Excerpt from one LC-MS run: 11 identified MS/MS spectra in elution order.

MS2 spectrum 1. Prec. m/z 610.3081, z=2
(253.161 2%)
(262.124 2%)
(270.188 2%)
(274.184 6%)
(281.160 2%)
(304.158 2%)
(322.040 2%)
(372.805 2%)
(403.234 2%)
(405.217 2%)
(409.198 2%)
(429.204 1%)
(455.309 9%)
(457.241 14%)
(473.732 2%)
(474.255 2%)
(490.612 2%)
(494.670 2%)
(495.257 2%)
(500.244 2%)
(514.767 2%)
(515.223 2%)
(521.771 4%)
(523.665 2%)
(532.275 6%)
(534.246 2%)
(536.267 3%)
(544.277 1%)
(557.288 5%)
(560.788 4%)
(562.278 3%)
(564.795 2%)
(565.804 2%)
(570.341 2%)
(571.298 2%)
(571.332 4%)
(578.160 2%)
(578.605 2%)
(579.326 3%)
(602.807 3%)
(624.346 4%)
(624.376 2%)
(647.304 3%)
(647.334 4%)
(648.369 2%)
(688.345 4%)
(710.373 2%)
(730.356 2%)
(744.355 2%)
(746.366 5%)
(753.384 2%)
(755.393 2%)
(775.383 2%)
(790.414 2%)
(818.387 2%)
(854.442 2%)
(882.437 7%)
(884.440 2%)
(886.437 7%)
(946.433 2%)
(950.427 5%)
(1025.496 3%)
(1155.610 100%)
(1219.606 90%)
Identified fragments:
ion	m/z
precursor	1219.606
b8-64	882.437
y2	274.184
y4	532.275
y8	950.427
y6	746.366
b6-64	624.346
b6	688.345
y5	647.304
b8	946.433
b7(2+)	409.198
b4	474.255
y3	403.234
b2	270.188
ID: IRGM[Oxidation]VDEEVR - very likely, 90%

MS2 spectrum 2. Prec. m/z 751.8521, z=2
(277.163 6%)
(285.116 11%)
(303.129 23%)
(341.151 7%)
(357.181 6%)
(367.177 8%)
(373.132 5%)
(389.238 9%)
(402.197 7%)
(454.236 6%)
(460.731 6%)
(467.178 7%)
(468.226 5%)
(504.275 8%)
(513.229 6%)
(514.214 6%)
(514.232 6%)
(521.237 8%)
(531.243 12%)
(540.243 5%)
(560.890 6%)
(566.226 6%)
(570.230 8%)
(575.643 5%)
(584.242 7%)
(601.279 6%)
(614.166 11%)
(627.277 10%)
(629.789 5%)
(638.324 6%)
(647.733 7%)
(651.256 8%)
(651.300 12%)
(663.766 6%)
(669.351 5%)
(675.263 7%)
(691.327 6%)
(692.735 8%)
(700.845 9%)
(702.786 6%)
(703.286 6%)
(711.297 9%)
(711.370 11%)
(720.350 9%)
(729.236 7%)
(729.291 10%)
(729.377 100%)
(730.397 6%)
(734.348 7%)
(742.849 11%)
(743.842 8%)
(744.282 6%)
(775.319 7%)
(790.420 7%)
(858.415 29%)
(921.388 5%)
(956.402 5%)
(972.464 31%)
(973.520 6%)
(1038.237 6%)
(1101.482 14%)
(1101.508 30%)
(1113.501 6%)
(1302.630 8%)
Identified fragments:
ion	m/z
y6	729.377
y8	972.464
y9	1101.508
y7	858.415
b3	303.129
b5	531.243
y6-18	711.370
precursor-18(2+)	742.849
b3-18	285.116
b6-18	627.277
y3	389.238
b4	402.197
b5-18	513.229
b5-17	514.214
int ENE	373.132
ID: SNTVENEPENIEK - near certain, 99%

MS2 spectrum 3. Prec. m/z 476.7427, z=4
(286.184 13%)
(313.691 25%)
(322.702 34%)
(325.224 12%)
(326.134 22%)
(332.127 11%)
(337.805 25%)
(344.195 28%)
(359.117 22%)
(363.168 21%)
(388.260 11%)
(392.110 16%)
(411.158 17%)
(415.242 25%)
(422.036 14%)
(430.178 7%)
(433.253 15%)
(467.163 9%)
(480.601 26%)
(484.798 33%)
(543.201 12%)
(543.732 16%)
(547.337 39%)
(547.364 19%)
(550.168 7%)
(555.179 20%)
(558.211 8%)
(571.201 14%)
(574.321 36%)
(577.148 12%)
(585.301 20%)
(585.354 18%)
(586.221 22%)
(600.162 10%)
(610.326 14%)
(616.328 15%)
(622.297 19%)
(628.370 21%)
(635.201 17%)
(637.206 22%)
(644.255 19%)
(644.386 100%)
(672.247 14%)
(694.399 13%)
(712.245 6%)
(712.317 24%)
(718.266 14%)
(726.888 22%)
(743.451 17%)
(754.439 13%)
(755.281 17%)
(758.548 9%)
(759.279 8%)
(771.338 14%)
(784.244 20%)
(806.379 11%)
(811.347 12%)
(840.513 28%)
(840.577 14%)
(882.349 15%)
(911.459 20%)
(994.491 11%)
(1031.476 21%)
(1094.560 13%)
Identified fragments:
ion	m/z
y5	644.386
y4	547.337
y5(2+)	322.702
y8(2+)	484.798
y7	840.513
y12(3+)	480.601
int DEN	359.117
y6	743.451
int M[Oxidation]DE	392.110
y3-17	433.253
y2-17	286.184
int VKP	325.224
b3-18	332.127
ID: TTM[Oxidation]DENEVKPVPPFKR - very likely, 90%

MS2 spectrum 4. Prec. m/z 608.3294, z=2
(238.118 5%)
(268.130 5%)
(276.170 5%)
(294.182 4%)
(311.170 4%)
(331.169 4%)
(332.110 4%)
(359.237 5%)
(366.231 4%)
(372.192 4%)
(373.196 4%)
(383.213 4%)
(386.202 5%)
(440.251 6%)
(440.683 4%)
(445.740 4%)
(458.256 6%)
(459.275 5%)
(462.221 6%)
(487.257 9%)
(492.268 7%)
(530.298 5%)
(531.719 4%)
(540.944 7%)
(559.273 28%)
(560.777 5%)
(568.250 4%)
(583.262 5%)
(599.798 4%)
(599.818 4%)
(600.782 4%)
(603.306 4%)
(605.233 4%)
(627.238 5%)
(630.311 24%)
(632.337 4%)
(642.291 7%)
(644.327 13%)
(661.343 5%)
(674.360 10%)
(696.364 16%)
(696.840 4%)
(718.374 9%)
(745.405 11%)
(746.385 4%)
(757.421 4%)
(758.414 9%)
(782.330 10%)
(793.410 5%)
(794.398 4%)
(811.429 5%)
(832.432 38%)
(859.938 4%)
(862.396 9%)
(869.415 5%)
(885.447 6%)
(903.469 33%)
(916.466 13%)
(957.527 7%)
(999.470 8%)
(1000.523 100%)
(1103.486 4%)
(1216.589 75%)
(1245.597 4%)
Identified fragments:
ion	m/z
y9	1000.523
y7	832.432
y8	903.469
y6	745.405
y5	674.360
int PASAWE	642.291
y8-18	885.447
y3	359.237
y6(2+)	373.196
precursor-17(2+)	599.818
ID: SKPASAWEAIR - near certain, 99%

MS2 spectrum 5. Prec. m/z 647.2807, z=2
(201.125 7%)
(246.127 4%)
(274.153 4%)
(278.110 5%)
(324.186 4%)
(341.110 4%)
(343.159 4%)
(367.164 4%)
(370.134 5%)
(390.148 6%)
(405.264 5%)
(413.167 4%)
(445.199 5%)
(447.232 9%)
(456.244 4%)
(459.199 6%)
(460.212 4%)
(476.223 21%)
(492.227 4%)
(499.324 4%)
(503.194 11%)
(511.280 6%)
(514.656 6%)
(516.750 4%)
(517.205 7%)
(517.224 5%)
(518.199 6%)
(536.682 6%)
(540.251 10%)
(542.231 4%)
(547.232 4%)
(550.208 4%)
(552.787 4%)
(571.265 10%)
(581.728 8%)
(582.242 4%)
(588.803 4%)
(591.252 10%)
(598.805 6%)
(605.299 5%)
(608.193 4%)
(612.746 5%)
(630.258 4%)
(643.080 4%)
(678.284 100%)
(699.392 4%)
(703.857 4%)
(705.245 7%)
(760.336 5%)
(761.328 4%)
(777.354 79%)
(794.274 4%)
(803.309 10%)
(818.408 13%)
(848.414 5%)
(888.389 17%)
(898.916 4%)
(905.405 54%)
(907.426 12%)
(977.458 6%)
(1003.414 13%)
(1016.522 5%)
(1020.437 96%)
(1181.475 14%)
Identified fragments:
ion	m/z
y5	678.284
y8	1020.437
y6	777.354
y7	905.405
y3	476.223
y7-17	888.389
y8-17	1003.414
int C[Carbamidomethyl]DQV	503.194
y4	591.252
y9-18(2+)	581.728
b4	517.205
y3-17	459.199
y6-17	760.336
int DQV	343.159
a2	246.127
ID: LC[Carbamidomethyl]DQVSDWDR - near certain, 99%

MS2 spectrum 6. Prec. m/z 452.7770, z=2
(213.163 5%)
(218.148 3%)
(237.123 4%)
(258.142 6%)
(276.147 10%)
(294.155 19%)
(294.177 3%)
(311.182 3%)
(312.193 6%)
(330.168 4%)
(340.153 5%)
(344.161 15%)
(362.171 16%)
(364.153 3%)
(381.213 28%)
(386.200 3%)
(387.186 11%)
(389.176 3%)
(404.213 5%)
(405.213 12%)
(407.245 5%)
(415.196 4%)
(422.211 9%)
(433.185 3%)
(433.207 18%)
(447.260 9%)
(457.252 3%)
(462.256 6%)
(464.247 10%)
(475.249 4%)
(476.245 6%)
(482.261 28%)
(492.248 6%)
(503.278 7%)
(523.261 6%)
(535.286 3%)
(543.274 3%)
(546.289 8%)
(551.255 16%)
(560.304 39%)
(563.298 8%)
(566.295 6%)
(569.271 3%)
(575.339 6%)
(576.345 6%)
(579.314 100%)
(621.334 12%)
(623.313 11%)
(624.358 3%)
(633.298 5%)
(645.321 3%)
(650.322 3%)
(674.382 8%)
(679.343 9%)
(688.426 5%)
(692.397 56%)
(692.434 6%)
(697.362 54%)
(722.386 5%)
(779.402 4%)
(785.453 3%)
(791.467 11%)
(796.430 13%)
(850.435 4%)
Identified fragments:
ion	m/z
y5	579.314
y6	692.397
y3	381.213
y4	482.261
int PTYA	433.207
int PTY	362.171
int PTY-18	344.161
y7	791.467
y4-18	464.247
y6-18	674.382
int LPT	312.193
y2	218.148
ID: LVLPTYAK - near certain, 99%

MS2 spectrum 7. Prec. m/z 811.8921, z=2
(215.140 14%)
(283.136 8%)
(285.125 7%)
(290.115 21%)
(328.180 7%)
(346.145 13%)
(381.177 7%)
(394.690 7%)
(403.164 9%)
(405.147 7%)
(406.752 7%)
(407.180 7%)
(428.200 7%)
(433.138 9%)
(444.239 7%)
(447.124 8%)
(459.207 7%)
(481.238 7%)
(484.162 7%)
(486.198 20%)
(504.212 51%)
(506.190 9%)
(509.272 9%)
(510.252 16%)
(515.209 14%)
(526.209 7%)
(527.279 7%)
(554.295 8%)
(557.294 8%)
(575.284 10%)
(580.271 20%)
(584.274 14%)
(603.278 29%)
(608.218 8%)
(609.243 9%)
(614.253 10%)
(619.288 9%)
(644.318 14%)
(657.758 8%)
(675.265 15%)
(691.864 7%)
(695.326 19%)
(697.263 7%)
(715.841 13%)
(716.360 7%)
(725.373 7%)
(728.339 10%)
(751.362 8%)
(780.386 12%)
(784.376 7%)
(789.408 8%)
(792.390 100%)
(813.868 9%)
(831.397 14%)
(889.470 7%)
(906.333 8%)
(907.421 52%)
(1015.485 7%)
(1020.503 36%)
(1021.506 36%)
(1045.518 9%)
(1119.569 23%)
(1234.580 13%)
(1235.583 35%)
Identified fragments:
ion	m/z
y7	792.390
y8	907.421
b5	504.212
y9+i	1021.506
y9	1020.503
b6	603.278
y10	1119.569
b3	290.115
b5-18	486.198
y6	695.326
y4	510.252
b8	831.397
y11	1234.580
int MVD	346.145
a6	575.284
int GMVD	403.164
b7	716.360
ID: TGMVDVLDPNASFEK - near certain, 99%

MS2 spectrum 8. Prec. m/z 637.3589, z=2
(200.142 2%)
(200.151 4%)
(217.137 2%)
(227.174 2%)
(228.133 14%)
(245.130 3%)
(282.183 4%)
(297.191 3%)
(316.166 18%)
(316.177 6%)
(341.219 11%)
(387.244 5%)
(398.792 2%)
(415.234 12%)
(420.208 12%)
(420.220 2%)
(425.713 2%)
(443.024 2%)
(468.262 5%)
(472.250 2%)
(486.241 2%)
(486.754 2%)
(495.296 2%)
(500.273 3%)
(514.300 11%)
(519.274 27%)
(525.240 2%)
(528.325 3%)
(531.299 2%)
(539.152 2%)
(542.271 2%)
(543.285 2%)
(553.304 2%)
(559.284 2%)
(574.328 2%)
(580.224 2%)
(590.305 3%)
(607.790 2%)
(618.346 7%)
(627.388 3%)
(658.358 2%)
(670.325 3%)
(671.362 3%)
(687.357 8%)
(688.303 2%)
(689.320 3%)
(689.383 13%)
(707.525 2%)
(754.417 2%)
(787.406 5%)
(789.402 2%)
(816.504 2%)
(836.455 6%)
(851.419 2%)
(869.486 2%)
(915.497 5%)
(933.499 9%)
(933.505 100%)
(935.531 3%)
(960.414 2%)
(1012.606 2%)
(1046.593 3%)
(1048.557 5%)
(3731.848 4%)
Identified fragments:
ion	m/z
y9	933.505
y5	519.274
int PFA	316.166
b2	228.133
y7	689.383
int PFAV	415.234
y4	420.208
b3	341.219
int PFAVV	514.300
y6	618.346
y8	836.455
y9-18	915.497
y10	1046.593
int PF	245.130
y7-18	671.362
int LI	227.174
a2	200.142
ID: NLIPFAVVGSEK - near certain, 99%

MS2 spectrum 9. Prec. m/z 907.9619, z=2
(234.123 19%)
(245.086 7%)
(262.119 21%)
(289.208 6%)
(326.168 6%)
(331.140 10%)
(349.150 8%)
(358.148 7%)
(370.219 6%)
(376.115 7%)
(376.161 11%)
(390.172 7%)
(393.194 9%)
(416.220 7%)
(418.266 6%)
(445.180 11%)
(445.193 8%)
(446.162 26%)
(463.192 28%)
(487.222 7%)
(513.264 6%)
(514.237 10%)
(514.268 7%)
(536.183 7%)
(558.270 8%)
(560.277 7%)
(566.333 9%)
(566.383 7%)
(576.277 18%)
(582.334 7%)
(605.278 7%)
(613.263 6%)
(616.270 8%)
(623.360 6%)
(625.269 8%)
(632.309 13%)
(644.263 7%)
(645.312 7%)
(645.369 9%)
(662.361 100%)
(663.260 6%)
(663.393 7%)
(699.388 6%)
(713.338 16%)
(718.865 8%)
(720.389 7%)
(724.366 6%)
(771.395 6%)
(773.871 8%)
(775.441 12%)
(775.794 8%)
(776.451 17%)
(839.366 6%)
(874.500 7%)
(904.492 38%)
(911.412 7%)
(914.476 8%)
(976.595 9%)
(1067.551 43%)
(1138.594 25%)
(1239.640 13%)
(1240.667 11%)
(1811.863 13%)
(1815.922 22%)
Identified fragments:
ion	m/z
y5	662.361
y8	1067.551
y7	904.492
b4	463.192
b4-17	446.162
y9	1138.594
b2	262.119
a2	234.123
b5	576.277
y10	1239.640
y6	775.441
b3	376.161
b4-18	445.180
int FNS-18	331.140
int FNS	349.150
b5-18	558.270
b8	911.412
y12(2+)	720.389
b3-18	358.148
ID: NFNSLTAYELPNYIR - near certain, 99%

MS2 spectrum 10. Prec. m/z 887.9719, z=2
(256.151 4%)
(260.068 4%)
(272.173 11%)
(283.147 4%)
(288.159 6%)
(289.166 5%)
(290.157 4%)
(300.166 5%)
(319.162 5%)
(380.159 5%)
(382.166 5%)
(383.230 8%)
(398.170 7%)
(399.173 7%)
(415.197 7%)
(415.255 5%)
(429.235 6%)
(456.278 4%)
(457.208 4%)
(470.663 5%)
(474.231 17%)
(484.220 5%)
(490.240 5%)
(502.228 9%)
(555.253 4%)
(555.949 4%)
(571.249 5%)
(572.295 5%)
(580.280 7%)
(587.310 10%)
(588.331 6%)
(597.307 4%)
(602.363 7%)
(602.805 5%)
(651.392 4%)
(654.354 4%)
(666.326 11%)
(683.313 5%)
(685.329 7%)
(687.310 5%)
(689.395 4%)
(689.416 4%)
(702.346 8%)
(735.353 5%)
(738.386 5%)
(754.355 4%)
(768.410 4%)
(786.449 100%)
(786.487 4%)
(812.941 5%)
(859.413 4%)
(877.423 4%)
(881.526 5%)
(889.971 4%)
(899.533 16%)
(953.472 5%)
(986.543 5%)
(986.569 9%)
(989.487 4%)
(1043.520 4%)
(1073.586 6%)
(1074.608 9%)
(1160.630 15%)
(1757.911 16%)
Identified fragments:
ion	m/z
y7	786.449
a4	474.231
y8	899.533
y11	1160.630
a2	272.173
y9	986.569
b4	502.228
b6	702.346
y5	602.363
b3	415.197
int LDSL	429.235
y10	1073.586
y14(2+)	738.386
y2	289.166
y11-17(2+)	572.295
b2	300.166
y8-18	881.526
b4-18	484.220
b9	989.487
b5-18	597.307
y6	689.395
ID: WLDSLSSSLPSSLLNR - near certain, 99%

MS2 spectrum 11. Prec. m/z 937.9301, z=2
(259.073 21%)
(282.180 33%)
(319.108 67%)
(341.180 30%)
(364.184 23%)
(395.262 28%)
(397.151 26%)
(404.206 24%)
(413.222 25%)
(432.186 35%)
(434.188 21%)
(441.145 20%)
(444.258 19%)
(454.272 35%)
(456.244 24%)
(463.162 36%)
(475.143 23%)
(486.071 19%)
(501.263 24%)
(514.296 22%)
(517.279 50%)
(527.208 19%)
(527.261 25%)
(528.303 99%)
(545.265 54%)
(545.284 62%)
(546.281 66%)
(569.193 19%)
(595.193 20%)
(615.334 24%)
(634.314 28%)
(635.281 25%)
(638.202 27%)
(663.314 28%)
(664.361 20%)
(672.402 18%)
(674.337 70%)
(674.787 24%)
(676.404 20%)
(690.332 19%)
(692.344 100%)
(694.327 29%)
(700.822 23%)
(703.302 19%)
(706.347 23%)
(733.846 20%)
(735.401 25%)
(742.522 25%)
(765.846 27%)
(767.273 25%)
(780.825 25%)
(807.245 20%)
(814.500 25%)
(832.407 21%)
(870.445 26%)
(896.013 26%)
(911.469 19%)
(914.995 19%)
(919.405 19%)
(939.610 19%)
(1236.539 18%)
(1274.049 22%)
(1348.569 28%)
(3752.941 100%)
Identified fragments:
ion	m/z
b6	692.344
y5	528.303
b6-18	674.337
b3	319.108
b4	432.186
int PLA	282.180
int PLAL	395.262
b5-18	527.261
y6	615.334
int YEM[Oxidation]E	569.193
ID: SAC[Carbamidomethyl]LLFYEM[Oxidation]ESPLALD - very likely, 90%

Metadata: Species of origin: Schizosaccharomyces pombe 927. The study identifies translational activators (Cbp7, Cbp8) and partners controlling Cytb and Cox1 synthesis in fission yeast mitochondria. cMyc-tagged Cbp7, Mrh5 and Ppr4 were immunoprecipitated from mitochondrial extracts, with an untagged wild type as control, and co-purifying proteins were identified by LC-MS/MS. Experimental condition: material: mitochondria; extract: anti-cMyc immunoprecipitate. The proteins were cleaved with trypsin. The spectra were recorded on timsTOF Pro.